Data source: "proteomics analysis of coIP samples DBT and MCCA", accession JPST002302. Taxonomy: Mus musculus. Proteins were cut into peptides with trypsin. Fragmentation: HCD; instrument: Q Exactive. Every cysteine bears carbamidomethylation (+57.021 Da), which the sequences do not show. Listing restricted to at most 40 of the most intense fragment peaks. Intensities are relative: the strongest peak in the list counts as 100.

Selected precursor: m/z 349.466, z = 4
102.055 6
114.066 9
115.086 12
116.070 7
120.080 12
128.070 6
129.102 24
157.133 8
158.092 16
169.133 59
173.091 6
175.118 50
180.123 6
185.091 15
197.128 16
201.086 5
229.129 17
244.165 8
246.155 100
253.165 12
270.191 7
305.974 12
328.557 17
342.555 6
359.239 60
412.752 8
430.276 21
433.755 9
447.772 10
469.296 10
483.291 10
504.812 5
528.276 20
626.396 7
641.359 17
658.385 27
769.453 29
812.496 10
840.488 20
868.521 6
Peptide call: LREELKPVALAR (confident)
PTMs: none
Elemental formula: C62H111N19O17
Theoretical neutral mass: 1393.8405 Da
From protein: Lipoamide acyltransferase component of branched-chain alpha-keto acid dehydrogenase complex, mitochondrial (Dbt, P53395)
Residues: 290-301
Species: Mus musculus
Order not fixed by the main ion series: L1-R2
Fragment assignments:
* 102.055 = immonium E
* 158.092 = y(1)-NH3
* 169.133 = internal PV-CO
* 175.118 = y(1)
* 180.123 = y(3)++
* 197.128 = internal PV
* 229.129 = y(2)-NH3
* 246.155 = y(2)
* 253.165 = b(2)-NH3
* 270.191 = b(2)
* 359.239 = y(3)
* 430.276 = y(4)
* 433.755 = b(7)++
* 483.291 = b(8)++
* 528.276 = b(4)
* 626.396 = y(6)
* 641.359 = b(5)
* 769.453 = b(6)